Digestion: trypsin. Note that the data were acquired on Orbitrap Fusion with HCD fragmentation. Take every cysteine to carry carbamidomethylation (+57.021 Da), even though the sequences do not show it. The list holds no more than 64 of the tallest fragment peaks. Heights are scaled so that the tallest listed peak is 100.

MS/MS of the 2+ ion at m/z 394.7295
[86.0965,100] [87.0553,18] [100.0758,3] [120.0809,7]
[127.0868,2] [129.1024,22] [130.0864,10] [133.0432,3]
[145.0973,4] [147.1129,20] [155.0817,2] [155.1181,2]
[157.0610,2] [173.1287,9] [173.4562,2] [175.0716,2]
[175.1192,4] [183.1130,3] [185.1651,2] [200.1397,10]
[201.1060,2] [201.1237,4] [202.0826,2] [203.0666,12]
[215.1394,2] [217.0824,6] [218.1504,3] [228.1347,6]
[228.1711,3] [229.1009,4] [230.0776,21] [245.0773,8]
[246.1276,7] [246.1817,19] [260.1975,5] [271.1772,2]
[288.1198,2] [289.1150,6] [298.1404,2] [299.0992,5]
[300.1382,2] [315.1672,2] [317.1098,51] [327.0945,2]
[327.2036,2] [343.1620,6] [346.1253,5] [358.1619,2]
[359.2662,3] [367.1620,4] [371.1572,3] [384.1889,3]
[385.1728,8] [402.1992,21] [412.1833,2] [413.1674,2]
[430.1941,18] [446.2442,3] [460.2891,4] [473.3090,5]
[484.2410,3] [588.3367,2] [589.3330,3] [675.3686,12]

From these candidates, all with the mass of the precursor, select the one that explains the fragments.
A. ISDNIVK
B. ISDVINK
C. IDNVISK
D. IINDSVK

A, ISDNIVK. Number of matched b and y ions: 8 for A, 5 for B, 3 for C and 3 for D.

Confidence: high
Marked peaks:
* 86.0965 = imm(L/I)
* 317.1098 = int. SDN
* 129.1024 = y1-H2O+
* 230.0776 = int. DN
* 402.1992 = a4+
* 147.1129 = y1+
* 246.1817 = y2+
* 87.0553 = imm(N)
* 430.1941 = b4+
* 675.3686 = y6+
* 203.0666 = int. SD
* 130.0864 = y1-NH3+
* 200.1397 = int. NI-CO
* 173.1287 = a2+
* 343.1620 = int. DNI
* 228.1347 = int. NI
* 299.0992 = int. SDN-H2O
* 473.3090 = y4+
* 201.1237 = b2+
* 228.1711 = y2-H2O+
* 359.2662 = y3+
* 183.1130 = b2-H2O+
* 588.3367 = y5+
* 413.1674 = b4-NH3+
* 175.0716 = int. SD-CO
* 298.1404 = b3-H2O+
* 202.0826 = int. DN-CO
* 412.1833 = b4-H2O+
* 327.2036 = int. NIV